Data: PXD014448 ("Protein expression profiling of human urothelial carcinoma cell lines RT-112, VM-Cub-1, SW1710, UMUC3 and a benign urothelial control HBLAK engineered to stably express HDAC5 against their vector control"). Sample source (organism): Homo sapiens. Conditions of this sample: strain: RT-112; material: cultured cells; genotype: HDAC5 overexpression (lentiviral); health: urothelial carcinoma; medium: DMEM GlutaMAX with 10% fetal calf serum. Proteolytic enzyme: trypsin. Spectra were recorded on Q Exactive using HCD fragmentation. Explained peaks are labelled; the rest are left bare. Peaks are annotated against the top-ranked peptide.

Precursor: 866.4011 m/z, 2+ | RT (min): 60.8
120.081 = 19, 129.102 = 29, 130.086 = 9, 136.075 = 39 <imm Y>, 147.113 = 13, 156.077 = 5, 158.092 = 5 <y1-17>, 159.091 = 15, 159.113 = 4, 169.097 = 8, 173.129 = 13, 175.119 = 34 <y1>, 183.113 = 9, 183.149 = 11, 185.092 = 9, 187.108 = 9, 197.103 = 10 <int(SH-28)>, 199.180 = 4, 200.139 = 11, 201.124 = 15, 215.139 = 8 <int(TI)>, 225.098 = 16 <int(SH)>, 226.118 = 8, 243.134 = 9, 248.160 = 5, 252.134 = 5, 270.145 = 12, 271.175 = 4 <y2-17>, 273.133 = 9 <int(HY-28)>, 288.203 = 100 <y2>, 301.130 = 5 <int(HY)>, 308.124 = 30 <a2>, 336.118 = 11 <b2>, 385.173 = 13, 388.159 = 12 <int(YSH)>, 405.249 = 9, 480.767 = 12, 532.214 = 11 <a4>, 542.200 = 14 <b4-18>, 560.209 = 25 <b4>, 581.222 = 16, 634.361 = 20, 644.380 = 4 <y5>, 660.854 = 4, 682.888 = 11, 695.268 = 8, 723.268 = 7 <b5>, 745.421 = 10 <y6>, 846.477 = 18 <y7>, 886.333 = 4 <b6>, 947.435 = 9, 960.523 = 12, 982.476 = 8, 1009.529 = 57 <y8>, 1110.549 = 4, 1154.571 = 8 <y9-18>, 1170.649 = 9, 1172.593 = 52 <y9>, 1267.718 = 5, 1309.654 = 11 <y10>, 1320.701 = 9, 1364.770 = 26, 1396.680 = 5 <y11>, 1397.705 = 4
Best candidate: [+57.0215]-DYSHYYTTIQDLR
Conf.: favoured
Measured neutral mass: 1730.788 Da